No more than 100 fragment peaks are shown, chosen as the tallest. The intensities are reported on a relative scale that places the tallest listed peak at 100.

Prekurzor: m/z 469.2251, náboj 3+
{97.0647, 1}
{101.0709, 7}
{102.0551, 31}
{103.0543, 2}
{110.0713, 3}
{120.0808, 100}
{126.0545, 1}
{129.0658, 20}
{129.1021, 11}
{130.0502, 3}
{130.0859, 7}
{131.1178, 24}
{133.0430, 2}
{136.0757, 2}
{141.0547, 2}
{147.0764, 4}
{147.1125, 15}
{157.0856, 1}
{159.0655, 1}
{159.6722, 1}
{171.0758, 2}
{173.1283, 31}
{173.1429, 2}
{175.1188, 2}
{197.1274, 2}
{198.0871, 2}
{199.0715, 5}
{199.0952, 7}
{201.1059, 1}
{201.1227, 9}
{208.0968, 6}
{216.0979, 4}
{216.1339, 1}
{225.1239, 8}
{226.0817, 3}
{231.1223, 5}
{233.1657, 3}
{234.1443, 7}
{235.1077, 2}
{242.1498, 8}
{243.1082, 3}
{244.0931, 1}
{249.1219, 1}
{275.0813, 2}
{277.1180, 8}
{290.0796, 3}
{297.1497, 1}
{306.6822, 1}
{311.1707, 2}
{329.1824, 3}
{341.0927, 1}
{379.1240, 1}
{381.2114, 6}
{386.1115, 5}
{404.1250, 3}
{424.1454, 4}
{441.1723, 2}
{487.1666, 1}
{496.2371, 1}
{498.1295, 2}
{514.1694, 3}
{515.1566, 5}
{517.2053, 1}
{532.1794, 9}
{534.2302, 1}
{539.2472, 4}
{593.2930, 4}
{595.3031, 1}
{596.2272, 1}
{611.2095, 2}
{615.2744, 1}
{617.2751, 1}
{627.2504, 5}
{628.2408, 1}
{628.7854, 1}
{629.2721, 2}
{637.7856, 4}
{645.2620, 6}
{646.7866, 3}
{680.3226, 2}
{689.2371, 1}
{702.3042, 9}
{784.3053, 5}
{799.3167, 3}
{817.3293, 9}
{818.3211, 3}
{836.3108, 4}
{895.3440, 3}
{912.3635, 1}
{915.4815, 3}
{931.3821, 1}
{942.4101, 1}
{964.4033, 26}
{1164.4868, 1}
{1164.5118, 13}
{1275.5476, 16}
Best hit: LQSLFDSPDFSK + a sodium ion in place of a proton (+21.982 Da) (site open) (probable)
Source protein: Pigment epithelium-derived factor (SERPINF1, P36955)
Fragment ions: y1 = 147.1125 | y2 = 234.1443 | y3 = 381.2114 | y4 = 496.2371 | y5 = 593.2930 | y5++ = 297.1497 | y6 = 680.3226 | y7 = 817.3293 | y8 = 964.4033 | y9++ = 539.2472 | y10 = 1164.5118 | y11++ = 646.7866 | b2 = 242.1498 | b3 = 329.1824 | y1-H2O = 129.1021 | y1-NH3 = 130.0859 | y2-H2O = 216.1339 | y7-H2O = 799.3167 | y11-NH3 = 1275.5476 | y11-H2O++ = 637.7856 | b2-NH3 = 225.1239 | b3-H2O = 311.1707 | int SL-CO = 173.1283 | int QS-H2O = 198.0871 | int SL = 201.1227 | int QS = 216.0979 | int FS = 235.1077 | imm Q = 101.0709 | imm F = 120.0808

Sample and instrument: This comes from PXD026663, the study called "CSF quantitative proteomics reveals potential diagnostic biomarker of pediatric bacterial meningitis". The material is from Homo sapiens. Conditions of this sample: material: cerebrospinal fluid. Digestion of the proteins employed trypsin. Which instrument? Q Exactive. Fragment peaks have been charge-reduced to 1+ wherever their charge could be determined.